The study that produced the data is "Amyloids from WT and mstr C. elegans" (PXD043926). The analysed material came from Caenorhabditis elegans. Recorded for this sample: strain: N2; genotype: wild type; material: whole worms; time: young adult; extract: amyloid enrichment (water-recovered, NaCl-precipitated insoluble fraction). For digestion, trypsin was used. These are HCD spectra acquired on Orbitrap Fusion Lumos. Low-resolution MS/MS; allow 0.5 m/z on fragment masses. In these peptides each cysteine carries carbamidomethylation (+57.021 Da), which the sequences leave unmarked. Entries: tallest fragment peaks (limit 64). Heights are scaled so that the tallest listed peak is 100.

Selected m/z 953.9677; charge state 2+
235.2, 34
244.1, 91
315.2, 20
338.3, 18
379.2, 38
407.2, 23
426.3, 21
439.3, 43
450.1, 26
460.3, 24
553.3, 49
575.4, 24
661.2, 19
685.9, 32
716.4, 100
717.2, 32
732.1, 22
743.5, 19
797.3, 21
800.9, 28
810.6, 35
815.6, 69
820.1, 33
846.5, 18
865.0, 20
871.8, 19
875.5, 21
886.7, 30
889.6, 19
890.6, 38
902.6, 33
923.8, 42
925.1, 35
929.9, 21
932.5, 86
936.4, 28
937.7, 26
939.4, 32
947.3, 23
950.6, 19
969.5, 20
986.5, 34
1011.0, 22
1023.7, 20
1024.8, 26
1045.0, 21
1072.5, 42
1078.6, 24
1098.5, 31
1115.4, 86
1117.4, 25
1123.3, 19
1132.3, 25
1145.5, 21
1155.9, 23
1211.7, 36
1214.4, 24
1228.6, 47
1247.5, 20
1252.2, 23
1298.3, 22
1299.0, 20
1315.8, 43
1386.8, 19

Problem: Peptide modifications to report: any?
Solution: Yes, as follows: carbamylation on K10.

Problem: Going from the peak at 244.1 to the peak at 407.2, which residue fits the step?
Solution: The gap is 163.1, which matches tyrosine (Y), residue mass 163.1.

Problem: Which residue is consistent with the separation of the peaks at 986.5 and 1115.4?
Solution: Delta = 128.9; match: glutamate (E) (residue mass 129.0).

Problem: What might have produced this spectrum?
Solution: {"TAAYANSIEK[Carbamyl]VYNTYR": "90%"}

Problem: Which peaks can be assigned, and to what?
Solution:
b3+	244.1
y2+	338.3
a4+	379.2
b4+	407.2
y3+	439.3
b5-H2O+	460.3
y4+	553.3
b6-NH3+	575.4
y5+	716.4
y5+ isotope	717.2
y6+	815.6
y7-NH3+	969.5
y7+	986.5
y8+	1115.4
y9+	1228.6
y10+	1315.8

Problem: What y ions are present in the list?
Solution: y2, y3, y4, y5, y6, y7, y8, y9 and y10.

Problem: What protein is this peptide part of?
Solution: Glutamate dehydrogenase (gdh-1, Q23621), residues 514 to 529.